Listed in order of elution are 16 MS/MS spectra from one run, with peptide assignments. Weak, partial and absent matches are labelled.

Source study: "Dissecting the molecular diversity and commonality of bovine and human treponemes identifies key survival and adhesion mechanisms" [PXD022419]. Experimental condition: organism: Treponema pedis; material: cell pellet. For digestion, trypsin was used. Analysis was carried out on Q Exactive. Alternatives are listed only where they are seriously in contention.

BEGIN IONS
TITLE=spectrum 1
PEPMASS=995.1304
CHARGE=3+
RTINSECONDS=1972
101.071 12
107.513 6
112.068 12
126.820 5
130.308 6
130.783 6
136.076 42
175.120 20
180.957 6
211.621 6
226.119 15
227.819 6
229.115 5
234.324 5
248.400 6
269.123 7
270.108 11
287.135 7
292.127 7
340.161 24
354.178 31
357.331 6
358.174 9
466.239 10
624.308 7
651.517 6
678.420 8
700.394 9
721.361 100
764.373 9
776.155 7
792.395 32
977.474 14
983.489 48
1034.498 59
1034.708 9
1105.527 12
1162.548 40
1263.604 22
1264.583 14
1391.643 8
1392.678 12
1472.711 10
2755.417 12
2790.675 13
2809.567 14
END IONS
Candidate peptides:
#1 QGTAPQQAGYGNQQYQTGAGGQAPSAYQR [90%]
Modifications: none | Matched intensity: 68% | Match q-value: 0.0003 | Residues whose order the peaks leave open: Q1-T3, P5-Y15, G21-Q22, S25-A26, Y27-Q28
Peak identities: {"175.120": "y1 +R", "466.239": "y3 +YQ", "624.308": "y5 +SA", "721.361": "y6 +P", "792.395": "y7 +A", "977.474": "y9 +GQ", "1034.498": "y10 +G", "1105.527": "y11 +A", "1162.548": "y12 +G", "1263.604": "y13 +T", "1391.643": "y14 +Q", "287.135": "b3 +QGT", "358.174": "b4 +A", "269.123": "b3-H2O", "270.108": "b3-NH3", "340.161": "b4-H2O", "764.373": "b8-H2O", "101.071": "a1", "226.119": "int. PQ", "292.127": "int. QY", "354.178": "int. PQQ", "136.076": "immonium Y"}

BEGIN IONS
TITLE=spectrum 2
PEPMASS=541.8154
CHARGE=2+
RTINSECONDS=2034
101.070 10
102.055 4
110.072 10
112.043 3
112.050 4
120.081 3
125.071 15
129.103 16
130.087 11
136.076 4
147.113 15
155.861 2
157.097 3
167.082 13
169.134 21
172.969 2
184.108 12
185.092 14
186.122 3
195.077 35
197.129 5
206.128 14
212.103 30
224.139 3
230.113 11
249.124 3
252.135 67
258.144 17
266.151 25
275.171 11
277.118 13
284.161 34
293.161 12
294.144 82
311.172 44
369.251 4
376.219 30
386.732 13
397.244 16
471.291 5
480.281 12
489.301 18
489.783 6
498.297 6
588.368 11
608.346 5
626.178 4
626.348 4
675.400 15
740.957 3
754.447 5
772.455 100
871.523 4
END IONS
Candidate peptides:
#1 NPVPSVLTQK [99%]
Modifications: none | Matched intensity: 79% | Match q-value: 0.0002 | Residues whose order the peaks leave open: N1-P2
Peak identities: {"147.113": "y1 +K", "275.171": "y2 +Q", "376.219": "y3 +T", "489.301": "y4 +L", "588.368": "y5 +V", "675.400": "y6 +S", "772.455": "y7 +P", "386.732": "y7^2", "871.523": "y8 +V", "212.103": "b2 +NP", "311.172": "b3 +V", "129.103": "y1-H2O", "130.087": "y1-NH3", "258.144": "y2-NH3", "471.291": "y4-H2O", "754.447": "y7-H2O", "195.077": "b2-NH3", "293.161": "b3-H2O", "294.144": "b3-NH3", "184.108": "a2", "157.097": "int. PS-CO", "167.082": "int. PS-H2O", "169.134": "int. PV-CO", "185.092": "int. PS", "197.129": "int. PV", "230.113": "int. TQ", "266.151": "int. VPS-H2O", "284.161": "int. VPS", "397.244": "int. PSVL", "480.281": "int. PVPSV", "626.348": "int. PSVLTQ", "101.070": "immonium Q"}

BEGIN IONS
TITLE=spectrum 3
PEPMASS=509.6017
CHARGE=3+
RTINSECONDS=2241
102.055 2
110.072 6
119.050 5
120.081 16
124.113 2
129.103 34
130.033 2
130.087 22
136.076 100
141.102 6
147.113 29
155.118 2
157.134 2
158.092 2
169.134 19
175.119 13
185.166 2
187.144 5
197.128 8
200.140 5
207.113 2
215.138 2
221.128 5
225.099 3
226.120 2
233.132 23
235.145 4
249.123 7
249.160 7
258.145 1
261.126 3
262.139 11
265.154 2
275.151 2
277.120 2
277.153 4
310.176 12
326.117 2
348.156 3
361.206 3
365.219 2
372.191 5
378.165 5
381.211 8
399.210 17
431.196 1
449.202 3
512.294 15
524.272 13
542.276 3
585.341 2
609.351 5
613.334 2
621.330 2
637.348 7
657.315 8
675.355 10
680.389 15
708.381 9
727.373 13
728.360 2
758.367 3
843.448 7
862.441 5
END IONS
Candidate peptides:
#1 VLRDENYLYVDK [99%]
Modifications: none | Matched intensity: 47% | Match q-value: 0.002 | Residues whose order the peaks leave open: V1-E5
Peak identities: {"147.113": "y1 +K", "262.139": "y2 +D", "361.206": "y3 +V", "524.272": "y4 +Y", "637.348": "y5 +L", "613.334": "b5", "727.373": "b6 +N", "129.103": "y1-H2O", "130.087": "y1-NH3", "310.176": "y5-H2O^2", "185.166": "a2", "378.165": "int. YVD", "102.055": "immonium E", "136.076": "immonium Y"}

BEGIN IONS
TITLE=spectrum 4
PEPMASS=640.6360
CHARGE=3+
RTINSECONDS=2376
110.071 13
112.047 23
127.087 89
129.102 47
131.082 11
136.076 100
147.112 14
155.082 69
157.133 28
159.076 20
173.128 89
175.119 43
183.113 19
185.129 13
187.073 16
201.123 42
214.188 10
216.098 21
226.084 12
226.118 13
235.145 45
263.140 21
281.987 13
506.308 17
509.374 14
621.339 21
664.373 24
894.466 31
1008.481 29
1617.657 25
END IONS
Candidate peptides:
#1 GPASINENESYHDFAIR [90%]
Modifications: none | Matched intensity: 66% | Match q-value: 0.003 | Residues whose order the peaks leave open: G1-P2, S4-E9, S10-H12, F14-I16
Peak identities: {"175.119": "y1 +R", "506.308": "y4 +FAI", "621.339": "y5 +D", "1008.481": "y8 +SYH", "155.082": "b2 +GP", "226.118": "b3 +A", "127.087": "a2", "131.082": "int. AS-CO", "157.133": "int. AI-CO", "159.076": "int. AS", "173.128": "int. SI-CO", "183.113": "int. SI-H2O", "185.129": "int. AI", "201.123": "int. SI", "110.071": "immonium H", "136.076": "immonium Y"}

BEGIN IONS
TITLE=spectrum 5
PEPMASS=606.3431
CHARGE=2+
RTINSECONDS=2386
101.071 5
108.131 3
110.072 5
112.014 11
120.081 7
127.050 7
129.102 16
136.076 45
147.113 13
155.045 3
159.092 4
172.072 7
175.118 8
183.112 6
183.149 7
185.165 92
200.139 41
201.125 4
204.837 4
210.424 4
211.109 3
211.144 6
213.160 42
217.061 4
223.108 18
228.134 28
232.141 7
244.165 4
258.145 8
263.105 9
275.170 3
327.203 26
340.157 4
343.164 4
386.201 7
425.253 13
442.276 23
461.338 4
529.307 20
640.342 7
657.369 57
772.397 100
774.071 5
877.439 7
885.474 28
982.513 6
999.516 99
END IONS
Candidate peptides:
#1 VINIDQSPIGR [99%]
Modifications: none | Matched intensity: 74% | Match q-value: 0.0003 | Residues whose order the peaks leave open: V1-I2, P8-I9
Peak identities: {"175.118": "y1 +R", "232.141": "y2 +G", "442.276": "y4 +PI", "529.307": "y5 +S", "657.369": "y6 +Q", "772.397": "y7 +D", "885.474": "y8 +I", "999.516": "y9 +N", "213.160": "b2 +VI", "327.203": "b3 +N", "425.253": "y4-NH3", "640.342": "y6-NH3", "982.513": "y9-NH3", "185.165": "a2", "183.149": "int. PI-CO", "200.139": "int. IN-CO", "211.144": "int. PI", "228.134": "int. IN", "343.164": "int. NID", "101.071": "immonium Q"}

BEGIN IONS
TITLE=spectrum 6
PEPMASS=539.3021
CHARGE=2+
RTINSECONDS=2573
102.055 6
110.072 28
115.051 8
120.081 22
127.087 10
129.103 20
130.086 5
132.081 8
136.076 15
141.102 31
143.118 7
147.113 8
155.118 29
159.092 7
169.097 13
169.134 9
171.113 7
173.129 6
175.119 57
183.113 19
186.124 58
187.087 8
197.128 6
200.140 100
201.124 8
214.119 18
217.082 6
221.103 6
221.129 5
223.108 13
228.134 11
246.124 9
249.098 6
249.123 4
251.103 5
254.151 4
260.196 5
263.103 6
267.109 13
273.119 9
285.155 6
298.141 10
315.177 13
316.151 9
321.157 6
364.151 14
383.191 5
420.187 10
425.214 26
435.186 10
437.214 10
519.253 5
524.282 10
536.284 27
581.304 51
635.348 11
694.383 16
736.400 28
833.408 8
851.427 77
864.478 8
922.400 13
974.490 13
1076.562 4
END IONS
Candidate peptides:
#1 NVAVTFDAIK [90%]
Modifications: none | Matched intensity: 17% | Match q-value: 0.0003 | Residues whose order the peaks leave open: N1-V2, T5-A8
Peak identities: {"147.113": "y1 +K", "260.196": "y2 +I", "694.383": "y6", "864.478": "y8 +AV", "214.119": "b2 +NV", "285.155": "b3 +A", "129.103": "y1-H2O", "130.086": "y1-NH3", "186.124": "a2", "120.081": "immonium F"}
Apparently also in the isolation window: NIDTVVFDR (2+), giving y1 175.119, b2 228.134, y3 437.214, y4 536.284, y5 635.348, y6 736.400, y7 851.427

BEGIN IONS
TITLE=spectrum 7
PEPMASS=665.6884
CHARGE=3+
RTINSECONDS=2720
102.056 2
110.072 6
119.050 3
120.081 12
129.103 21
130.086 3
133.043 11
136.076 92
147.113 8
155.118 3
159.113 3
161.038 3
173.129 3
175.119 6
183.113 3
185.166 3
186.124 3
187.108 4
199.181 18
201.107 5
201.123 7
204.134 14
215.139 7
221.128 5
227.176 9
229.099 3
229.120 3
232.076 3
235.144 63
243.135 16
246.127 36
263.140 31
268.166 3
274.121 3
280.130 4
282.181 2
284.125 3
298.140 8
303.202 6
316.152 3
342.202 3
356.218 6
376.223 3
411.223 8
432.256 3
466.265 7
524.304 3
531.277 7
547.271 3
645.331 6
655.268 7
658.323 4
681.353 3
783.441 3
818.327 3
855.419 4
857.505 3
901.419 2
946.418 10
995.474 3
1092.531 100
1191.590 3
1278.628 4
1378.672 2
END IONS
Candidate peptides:
#1 YVIIEVSVPGEQNEYKK [99%]
Modifications: none | Matched intensity: 67% | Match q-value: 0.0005 | Residues whose order the peaks leave open: Y1-V2, I4-V6, G10-Q12, N13-K16
Peak identities: {"147.113": "y1 +K", "681.353": "y5", "995.474": "y8 +GEQ", "1092.531": "y9 +P", "1191.590": "y10 +V", "1278.628": "y11 +S", "263.140": "b2 +YV", "376.223": "b3 +I", "129.103": "y1-H2O", "130.086": "y1-NH3", "235.144": "a2", "159.113": "int. VS-CO", "187.108": "int. VS", "199.181": "int. II-CO", "201.123": "int. EV-CO", "215.139": "int. IE-CO", "227.176": "int. II", "229.120": "int. EV", "243.135": "int. IE", "284.125": "int. PGE", "298.140": "int. EVS-H2O", "316.152": "int. EVS", "342.202": "int. IEV", "356.218": "int. IIE", "655.268": "int. PGEQNE", "102.056": "immonium E", "136.076": "immonium Y"}

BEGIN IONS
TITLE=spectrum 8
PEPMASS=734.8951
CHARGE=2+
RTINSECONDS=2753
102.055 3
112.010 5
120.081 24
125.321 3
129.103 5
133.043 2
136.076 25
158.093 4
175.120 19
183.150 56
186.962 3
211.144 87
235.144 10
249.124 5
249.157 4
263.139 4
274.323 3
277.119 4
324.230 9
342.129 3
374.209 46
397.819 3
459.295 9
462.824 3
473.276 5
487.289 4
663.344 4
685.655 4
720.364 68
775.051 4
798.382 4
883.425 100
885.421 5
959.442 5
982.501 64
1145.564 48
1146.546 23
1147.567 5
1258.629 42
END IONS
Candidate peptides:
#1 IPLYVYGGGSSVTR [99%]
Modifications: none | Matched intensity: 83% | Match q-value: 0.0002 | Residues whose order the peaks leave open: I1-P2, G8-T13
Peak identities: {"175.120": "y1 +R", "663.344": "y7", "720.364": "y8 +G", "883.425": "y9 +Y", "982.501": "y10 +V", "1145.564": "y11 +Y", "1258.629": "y12 +L", "211.144": "b2 +IP", "324.230": "b3 +L", "487.289": "b4 +Y", "158.093": "y1-NH3", "183.150": "a2", "459.295": "a4", "235.144": "int. YV-CO", "263.139": "int. YV", "374.209": "int. PLY", "473.276": "int. PLYV", "136.076": "immonium Y"}

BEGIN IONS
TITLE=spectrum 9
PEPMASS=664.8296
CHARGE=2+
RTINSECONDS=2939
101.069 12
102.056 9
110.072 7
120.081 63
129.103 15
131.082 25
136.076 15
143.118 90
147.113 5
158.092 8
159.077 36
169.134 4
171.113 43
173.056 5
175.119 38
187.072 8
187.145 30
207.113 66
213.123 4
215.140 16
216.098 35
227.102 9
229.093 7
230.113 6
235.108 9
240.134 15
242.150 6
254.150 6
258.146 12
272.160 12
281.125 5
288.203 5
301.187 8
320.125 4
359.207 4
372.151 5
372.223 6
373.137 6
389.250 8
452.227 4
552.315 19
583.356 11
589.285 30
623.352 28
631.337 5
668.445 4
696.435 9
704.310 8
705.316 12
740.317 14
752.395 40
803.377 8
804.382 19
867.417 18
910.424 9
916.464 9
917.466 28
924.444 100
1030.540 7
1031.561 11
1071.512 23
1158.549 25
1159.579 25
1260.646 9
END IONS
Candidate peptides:
#1 GLSFGDEAYTLR [99%]
Modifications: none | Matched intensity: 62% | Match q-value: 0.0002 | Residues whose order the peaks leave open: G1-L2
Peak identities: {"175.119": "y1 +R", "288.203": "y2 +L", "389.250": "y3 +T", "552.315": "y4 +Y", "623.352": "y5 +A", "752.395": "y6 +E", "867.417": "y7 +D", "924.444": "y8 +G", "1071.512": "y9 +F", "1158.549": "y10 +S", "171.113": "b2 +GL", "258.146": "b3 +S", "158.092": "y1-NH3", "372.223": "y3-NH3", "240.134": "b3-H2O", "143.118": "a2", "173.056": "int. GD", "187.145": "int. TL-CO", "207.113": "int. SF-CO", "215.140": "int. TL", "235.108": "int. SF", "320.125": "int. FGD", "373.137": "int. GDEA", "102.056": "immonium E", "120.081": "immonium F", "136.076": "immonium Y"}

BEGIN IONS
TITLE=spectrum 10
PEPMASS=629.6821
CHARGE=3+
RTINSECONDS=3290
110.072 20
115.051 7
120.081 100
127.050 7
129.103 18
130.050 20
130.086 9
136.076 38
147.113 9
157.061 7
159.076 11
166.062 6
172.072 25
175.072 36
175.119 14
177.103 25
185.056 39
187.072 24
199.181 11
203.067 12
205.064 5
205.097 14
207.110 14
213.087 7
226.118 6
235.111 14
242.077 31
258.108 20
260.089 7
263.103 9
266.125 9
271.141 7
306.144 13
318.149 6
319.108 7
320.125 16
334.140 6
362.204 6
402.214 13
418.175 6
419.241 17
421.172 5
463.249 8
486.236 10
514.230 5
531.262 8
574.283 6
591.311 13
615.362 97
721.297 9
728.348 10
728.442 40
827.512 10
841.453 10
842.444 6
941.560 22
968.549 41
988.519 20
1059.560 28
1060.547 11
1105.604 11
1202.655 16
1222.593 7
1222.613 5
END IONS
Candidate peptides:
#1 GNVLGLMPHPENNIIIR [90%]
Modifications: none | Matched intensity: 12% | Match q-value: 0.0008 | Residues whose order the peaks leave open: G1-N2, L4-M7, P10-I16
Peak identities: {"175.119": "y1 +R", "968.549": "y8", "1105.604": "y9 +H", "1202.655": "y10 +P", "172.072": "b2 +GN", "271.141": "b3 +V", "110.072": "immonium H"}
Apparently also in the isolation window: DSGFDAAYAFIHQTSQK (3+), giving y1 147.113, b2 203.067, b3 260.089, y3 362.204, y4 463.249, y5 591.311, y7 841.453, y8 988.519, y9 1059.560, y10 1222.613

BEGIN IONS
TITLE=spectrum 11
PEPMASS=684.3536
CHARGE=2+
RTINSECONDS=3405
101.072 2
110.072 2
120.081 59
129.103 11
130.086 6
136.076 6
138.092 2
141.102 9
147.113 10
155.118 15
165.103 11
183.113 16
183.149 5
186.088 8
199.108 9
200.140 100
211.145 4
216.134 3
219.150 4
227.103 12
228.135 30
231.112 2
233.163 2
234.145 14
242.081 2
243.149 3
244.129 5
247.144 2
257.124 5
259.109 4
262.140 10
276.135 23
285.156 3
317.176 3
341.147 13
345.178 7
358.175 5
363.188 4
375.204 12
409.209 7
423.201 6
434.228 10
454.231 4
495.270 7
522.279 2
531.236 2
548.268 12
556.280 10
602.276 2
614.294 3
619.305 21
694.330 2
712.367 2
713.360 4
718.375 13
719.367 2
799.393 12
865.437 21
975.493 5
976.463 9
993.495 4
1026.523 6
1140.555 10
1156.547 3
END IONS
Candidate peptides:
#1 NIFQFVANAESK [99%]
Modifications: none | Matched intensity: 67% | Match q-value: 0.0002 | Residues whose order the peaks leave open: N1-I2
Peak identities: {"147.113": "y1 +K", "234.145": "y2 +S", "363.188": "y3 +E", "434.228": "y4 +A", "548.268": "y5 +N", "619.305": "y6 +A", "718.375": "y7 +V", "865.437": "y8 +F", "993.495": "y9 +Q", "228.135": "b2 +NI", "375.204": "b3 +F", "129.103": "y1-H2O", "130.086": "y1-NH3", "216.134": "y2-H2O", "345.178": "y3-H2O", "531.236": "y5-NH3", "602.276": "y6-NH3", "975.493": "y9-H2O", "976.463": "y9-NH3", "358.175": "b3-NH3", "200.140": "a2", "186.088": "int. AN", "219.150": "int. FV-CO", "247.144": "int. FV", "257.124": "int. ANA", "276.135": "int. FQ", "285.156": "int. VAN", "423.201": "int. FQF", "101.072": "immonium Q", "120.081": "immonium F"}
Apparently also in the isolation window: LPENLSGVFFDK (2+), giving b2 211.145, y2 262.140, y3 409.209, b4 454.231, y4 556.280, y6 712.367, y9 1026.523

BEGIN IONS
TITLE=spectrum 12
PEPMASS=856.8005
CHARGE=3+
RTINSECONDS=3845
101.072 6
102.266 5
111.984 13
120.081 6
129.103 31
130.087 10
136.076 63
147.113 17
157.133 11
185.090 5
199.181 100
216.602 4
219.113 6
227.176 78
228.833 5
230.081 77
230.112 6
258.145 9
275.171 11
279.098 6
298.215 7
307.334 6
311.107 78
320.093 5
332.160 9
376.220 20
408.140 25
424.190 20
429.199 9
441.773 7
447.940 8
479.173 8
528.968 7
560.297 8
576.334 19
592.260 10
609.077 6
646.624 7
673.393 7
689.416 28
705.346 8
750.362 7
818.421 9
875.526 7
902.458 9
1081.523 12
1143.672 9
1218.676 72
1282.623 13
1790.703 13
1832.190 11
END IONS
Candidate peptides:
#1 ILLAEDYLIKDENYSVLSLTQK [90%]
Modifications: none | Matched intensity: 48% | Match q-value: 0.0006 | Residues whose order the peaks leave open: L3-Y7, L8-Y14, S15-V16, S18-L19
Peak identities: {"147.113": "y1 +K", "275.171": "y2 +Q", "376.220": "y3 +T", "576.334": "y5 +SL", "689.416": "y6 +L", "875.526": "y8 +SV", "227.176": "b2 +IL", "818.421": "b7", "129.103": "y1-H2O", "130.087": "y1-NH3", "258.145": "y2-NH3", "199.181": "a2", "298.215": "int. LLA", "408.140": "int. EDY", "429.199": "int. LAED", "101.072": "immonium Q", "136.076": "immonium Y"}

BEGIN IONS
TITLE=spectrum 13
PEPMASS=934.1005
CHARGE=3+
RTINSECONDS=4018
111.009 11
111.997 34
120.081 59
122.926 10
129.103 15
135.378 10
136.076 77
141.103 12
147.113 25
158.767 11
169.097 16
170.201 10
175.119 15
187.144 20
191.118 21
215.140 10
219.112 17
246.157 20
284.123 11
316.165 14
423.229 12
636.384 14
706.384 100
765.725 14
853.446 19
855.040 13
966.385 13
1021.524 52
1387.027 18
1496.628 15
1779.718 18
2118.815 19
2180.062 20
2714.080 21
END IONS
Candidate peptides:
#1 AFANSYM[Oxidation]LSADVSAGYDPAFPSVFEK [60%]
#2 anything else [40%]
Peak identities: {"147.113": "y1 +K", "423.229": "y3 +FE", "706.384": "y6 +PSV", "853.446": "y7 +F", "1021.524": "y9 +PA", "219.112": "b2 +AF", "1779.718": "b17", "129.103": "y1-H2O", "191.118": "a2", "141.103": "int. PA-CO", "169.097": "int. PA", "284.123": "int. DPA", "316.165": "int. PAF", "120.081": "immonium F", "136.076": "immonium Y"}

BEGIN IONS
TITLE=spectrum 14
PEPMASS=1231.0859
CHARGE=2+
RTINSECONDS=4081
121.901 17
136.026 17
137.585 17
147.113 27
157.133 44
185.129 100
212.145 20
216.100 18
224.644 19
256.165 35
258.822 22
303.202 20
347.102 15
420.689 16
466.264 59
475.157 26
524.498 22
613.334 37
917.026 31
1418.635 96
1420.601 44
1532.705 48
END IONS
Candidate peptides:
#1 ALASQGC[Carbamidomethyl]EILSC[Carbamidomethyl]GLC[Carbamidomethyl]LDFYGVK [90%]
Modifications: carbamidomethylation on C7, carbamidomethylation on C12 and carbamidomethylation on C15 | Matched intensity: 61% | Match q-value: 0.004 | Residues whose order the peaks leave open: A1-L2, S4-L10, S11-D17, G20-V21
Peak identities: {"147.113": "y1 +K", "303.202": "y3 +GV", "466.264": "y4 +Y", "613.334": "y5 +F", "1418.635": "y12", "185.129": "b2 +AL", "256.165": "b3 +A", "157.133": "a2", "347.102": "int. GC[Carbamidomethyl]E", "475.157": "int. QGC[Carbamidomethyl]E"}

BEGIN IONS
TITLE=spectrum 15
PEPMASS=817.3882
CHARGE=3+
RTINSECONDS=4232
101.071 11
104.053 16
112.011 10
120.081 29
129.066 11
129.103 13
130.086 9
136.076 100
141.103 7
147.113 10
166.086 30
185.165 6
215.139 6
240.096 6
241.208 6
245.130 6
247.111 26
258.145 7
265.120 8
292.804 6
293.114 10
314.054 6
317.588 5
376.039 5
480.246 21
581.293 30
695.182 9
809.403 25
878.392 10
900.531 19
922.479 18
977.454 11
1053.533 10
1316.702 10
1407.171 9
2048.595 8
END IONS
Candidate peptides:
#1 VM[Oxidation]LTDTSGGVYEQMLDITGFEK [90%]
Modifications: oxidation on M2 | Matched intensity: 71% | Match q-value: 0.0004 | Residues whose order the peaks leave open: V1-M2, L3-G9, Y11-Q13, D16-I17, G19-E21
Peak identities: {"147.113": "y1 +K", "480.246": "y4 +GFE", "581.293": "y5 +T", "809.403": "y7 +DI", "922.479": "y8 +L", "1053.533": "y9 +M", "247.111": "b2 +VM[Oxidation]", "878.392": "b9", "977.454": "b10 +V", "129.103": "y1-H2O", "130.086": "y1-NH3", "258.145": "y2-H2O", "215.139": "int. LT", "245.130": "int. ML", "265.120": "int. YE-CO", "293.114": "int. YE", "101.071": "immonium Q", "104.053": "immonium M", "120.081": "immonium F", "136.076": "immonium Y"}

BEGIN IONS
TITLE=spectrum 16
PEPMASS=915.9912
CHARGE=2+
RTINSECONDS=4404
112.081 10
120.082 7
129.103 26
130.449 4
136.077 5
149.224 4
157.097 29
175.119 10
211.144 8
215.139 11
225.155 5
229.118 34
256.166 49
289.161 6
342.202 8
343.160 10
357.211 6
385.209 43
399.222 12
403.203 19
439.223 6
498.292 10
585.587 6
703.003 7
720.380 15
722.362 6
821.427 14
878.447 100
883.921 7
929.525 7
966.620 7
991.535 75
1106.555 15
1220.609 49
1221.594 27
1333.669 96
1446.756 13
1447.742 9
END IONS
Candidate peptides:
#1 GVVEILNDIGTGFINNR [99%]
Modifications: none | Matched intensity: 69% | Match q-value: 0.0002 | Residues whose order the peaks leave open: G1-V2, G12-I14
Peak identities: {"175.119": "y1 +R", "289.161": "y2 +N", "403.203": "y3 +N", "720.380": "y6 +GFI", "821.427": "y7 +T", "878.447": "y8 +G", "991.535": "y9 +I", "1106.555": "y10 +D", "1220.609": "y11 +N", "1446.756": "y13 +IL", "157.097": "b2 +GV", "256.166": "b3 +V", "385.209": "b4 +E", "498.292": "b5 +I", "129.103": "a2", "357.211": "a4", "229.118": "int. VE", "342.202": "int. VEI", "343.160": "int. LND", "120.082": "immonium F"}